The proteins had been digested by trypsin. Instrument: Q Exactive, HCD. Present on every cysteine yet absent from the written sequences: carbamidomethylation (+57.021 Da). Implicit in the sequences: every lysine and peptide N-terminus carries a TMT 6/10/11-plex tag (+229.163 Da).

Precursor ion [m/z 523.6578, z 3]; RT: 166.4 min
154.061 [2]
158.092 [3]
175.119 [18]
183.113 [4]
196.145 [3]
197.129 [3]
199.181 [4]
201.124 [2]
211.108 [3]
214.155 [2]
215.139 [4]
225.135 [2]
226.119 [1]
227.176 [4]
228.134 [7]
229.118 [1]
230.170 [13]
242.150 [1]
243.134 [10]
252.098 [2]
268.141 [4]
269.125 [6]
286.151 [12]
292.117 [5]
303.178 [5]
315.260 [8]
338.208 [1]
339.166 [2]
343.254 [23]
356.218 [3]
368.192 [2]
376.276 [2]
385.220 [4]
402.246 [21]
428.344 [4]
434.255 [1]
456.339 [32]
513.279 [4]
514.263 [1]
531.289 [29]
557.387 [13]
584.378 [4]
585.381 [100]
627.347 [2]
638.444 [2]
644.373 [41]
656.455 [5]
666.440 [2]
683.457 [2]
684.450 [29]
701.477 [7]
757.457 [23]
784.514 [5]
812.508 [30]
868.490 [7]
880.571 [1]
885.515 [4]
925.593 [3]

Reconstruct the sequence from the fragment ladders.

The precursor ion at m/z 523.6578 carries charge 3+, so its neutral mass is 1567.952 Da.

y-ion ladder, read starting at the C-terminus, from H2O plus a proton (19.018):
y1 175.119: +156.101 = R
y2 303.178: +128.059 = Q
y3 402.246: +99.068 = V
y4 531.289: +129.043 = E
y5 644.373: +113.084 = L/I
y6 757.457: +113.084 = L/I
y7 885.515: +128.058 = Q
MH+ exceeds the last y ion by 683.44, corresponding to an open gap

With a proton (1.007) as the starting point, the b ladder from the N-terminus reads:
b1 343.254: +342.247 = L/I with the terminal +229.16
b2 456.339: +113.085 = L/I
b3 585.381: +129.042 = E
b4 684.450: +99.069 = V
b5 812.508: +128.058 = Q
b6 925.593: +113.085 = L/I

The matched peptide reads LLEVQILEVQR and has a calculated mass of 1567.950 Da. The masses do not tell L from I, so that choice is not read from the ladders.

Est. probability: 99%
Peaks accounted for:
y1-NH3: 158.092
y1: 175.119
internal IL-CO: 199.181
internal EV-CO: 201.124
internal EV-H2O: 211.108
internal QI-CO: 214.155
internal LE-CO: 215.139
internal IL: 227.176
internal VQ: 228.134
internal EV: 229.118
tag ion: 230.170
internal QI: 242.150
internal LE: 243.134
y2-NH3: 286.151
y2: 303.178
a1: 315.260
internal ILE-H2O: 338.208
b1: 343.254
internal ILE: 356.218
y3-NH3: 385.220
y3: 402.246
a2: 428.344
y7-H2O++: 434.255
b2: 456.339
y4-H2O: 513.279
y4-NH3: 514.263
y4: 531.289
a3: 557.387
b3: 585.381
y5-NH3: 627.347
y5: 644.373
a4: 656.455
b4-H2O: 666.440
b4: 684.450
y6: 757.457
a5: 784.514
b5: 812.508
y7-NH3: 868.490
y7: 885.515
b6: 925.593